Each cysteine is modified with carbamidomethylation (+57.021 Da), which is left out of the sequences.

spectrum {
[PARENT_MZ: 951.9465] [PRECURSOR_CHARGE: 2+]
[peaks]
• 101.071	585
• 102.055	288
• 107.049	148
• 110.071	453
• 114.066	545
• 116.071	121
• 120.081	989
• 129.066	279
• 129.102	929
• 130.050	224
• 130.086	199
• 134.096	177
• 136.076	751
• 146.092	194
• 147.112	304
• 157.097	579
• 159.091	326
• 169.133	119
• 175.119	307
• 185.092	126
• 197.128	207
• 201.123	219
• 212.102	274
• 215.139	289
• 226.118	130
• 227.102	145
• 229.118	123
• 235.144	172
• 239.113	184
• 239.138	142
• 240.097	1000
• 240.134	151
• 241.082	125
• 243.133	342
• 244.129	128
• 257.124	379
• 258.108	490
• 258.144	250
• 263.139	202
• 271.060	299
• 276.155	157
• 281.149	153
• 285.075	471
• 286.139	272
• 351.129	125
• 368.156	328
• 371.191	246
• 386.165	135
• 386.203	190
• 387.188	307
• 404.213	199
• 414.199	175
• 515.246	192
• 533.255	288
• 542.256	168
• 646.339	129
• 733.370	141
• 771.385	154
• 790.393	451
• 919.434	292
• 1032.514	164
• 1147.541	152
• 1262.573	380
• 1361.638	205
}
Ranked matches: {"(carb)-LEQQVDDLEGSLEQEK": "90%"}
Modified residues: carbamylation on the N-terminus
Bonds covered: 15 of 15
Identified fragments:
- 147.112: y1+
- 276.155: y2+
- 404.213: y3+
- 533.255: y4+
- 646.339: y5+
- 733.370: y6+
- 790.393: y7+
- 919.434: y8+
- 1032.514: y9+
- 1147.541: y10+
- 1262.573: y11+
- 1361.638: y12+
- 157.097: b1+
- 286.139: b2+
- 414.199: b3+
- 542.256: b4+
- 130.086: y1-NH3+
- 387.188: y3-NH3+
- 515.246: y4-H2O+
- 129.102: a1+
- 258.144: a2+
- 386.203: a3+
- 368.156: int. EQQ-H2O
- 371.191: int. LEQ
- 386.165: int. EQQ
- 101.071: imm Q
- 102.055: imm E

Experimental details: The sample under study is from Rattus norvegicus. Recorded for this sample: method: nanoLC-MS/MS, data-dependent acquisition, label-free. Digestion of the proteins employed trypsin.